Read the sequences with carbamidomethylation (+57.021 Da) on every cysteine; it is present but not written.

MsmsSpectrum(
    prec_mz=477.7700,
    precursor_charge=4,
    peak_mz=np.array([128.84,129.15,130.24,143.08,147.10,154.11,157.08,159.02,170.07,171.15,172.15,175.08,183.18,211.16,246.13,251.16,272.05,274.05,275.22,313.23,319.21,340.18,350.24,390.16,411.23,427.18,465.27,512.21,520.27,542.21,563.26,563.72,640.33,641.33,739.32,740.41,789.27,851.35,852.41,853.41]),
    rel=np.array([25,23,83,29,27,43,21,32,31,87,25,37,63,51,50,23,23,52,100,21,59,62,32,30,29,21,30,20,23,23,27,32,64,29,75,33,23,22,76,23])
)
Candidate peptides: {"TTPLEAGLSWLVHLDKK": "99%"}
Organism: Trichodesmium erythraeum
Observed mass: 1907.051 Da
Stretches of unproven order: T1-E5, A6-L8, S9-W10, H13-L14
Peaks accounted for:
129.15: y1-H2O
147.10: y1
159.02: immonium W
175.08: a2
272.05: a3
275.22: y2
390.16: y3
542.21: b5
563.72: y9++
640.33: y5
641.33: y5 iso1
739.32: y6
740.41: y6 iso1
852.41: y7

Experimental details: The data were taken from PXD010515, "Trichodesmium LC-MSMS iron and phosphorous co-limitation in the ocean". The sample was prepared from Trichodesmium erythraeum IMS101. Sample details: strain: IMS101. Digested with trypsin. The experiment used Orbitrap Fusion as its mass spectrometer. Fragment masses are of low resolution, good to about 0.5 m/z.